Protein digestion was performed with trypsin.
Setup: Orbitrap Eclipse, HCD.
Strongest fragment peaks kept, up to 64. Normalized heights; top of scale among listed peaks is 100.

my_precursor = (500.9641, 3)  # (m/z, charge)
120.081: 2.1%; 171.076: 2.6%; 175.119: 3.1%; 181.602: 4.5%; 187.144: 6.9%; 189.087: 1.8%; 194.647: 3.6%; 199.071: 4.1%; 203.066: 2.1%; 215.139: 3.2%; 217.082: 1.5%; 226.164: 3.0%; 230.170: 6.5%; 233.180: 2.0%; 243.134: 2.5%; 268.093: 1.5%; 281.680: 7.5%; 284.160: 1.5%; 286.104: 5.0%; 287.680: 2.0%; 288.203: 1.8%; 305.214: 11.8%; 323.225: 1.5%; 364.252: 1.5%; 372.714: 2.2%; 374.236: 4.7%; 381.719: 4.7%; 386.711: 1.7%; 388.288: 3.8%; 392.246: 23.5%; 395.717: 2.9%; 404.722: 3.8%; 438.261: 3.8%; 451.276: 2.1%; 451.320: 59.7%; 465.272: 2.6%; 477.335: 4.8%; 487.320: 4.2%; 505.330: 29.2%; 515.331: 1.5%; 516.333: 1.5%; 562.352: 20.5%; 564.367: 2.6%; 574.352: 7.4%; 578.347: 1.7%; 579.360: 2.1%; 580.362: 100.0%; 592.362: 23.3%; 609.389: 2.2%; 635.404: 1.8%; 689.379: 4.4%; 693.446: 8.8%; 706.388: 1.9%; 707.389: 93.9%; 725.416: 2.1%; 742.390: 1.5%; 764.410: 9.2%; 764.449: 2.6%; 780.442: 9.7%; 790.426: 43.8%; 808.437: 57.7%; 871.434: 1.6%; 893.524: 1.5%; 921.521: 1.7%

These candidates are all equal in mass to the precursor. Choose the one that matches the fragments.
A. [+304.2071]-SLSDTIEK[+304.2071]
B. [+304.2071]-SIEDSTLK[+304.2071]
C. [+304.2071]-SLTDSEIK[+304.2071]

A, peptide [+304.2071]-SLSDTIEK[+304.2071].

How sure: fairly high
Other contenders: [+304.2071]-SISDTIEK[+304.2071] | very low
Explained peaks (top candidate): y(1)+ (451.320), y(1)++ (226.164), y(2)+ (580.362), y(3)+ (693.446), b(1)+ (392.246), b(2)+ (505.330), b(3)+ (592.362), b(4)+ (707.389), b(5)+ (808.437), b(6)+ (921.521), y(2)-H2O+ (562.352), y(2)-H2O++ (281.680), b(2)-H2O+ (487.320), b(3)-H2O+ (574.352), b(4)-H2O+ (689.379), b(5)-H2O+ (790.426), a(1)+ (364.252), a(2)+ (477.335), a(3)+ (564.367), a(5)+ (780.442), a(6)+ (893.524), internal TI-CO (187.144), internal DT-CO (189.087), internal DT-H2O (199.071), internal SD (203.066), internal TI (215.139), internal DT (217.082), internal IE (243.134), intact tag (305.214)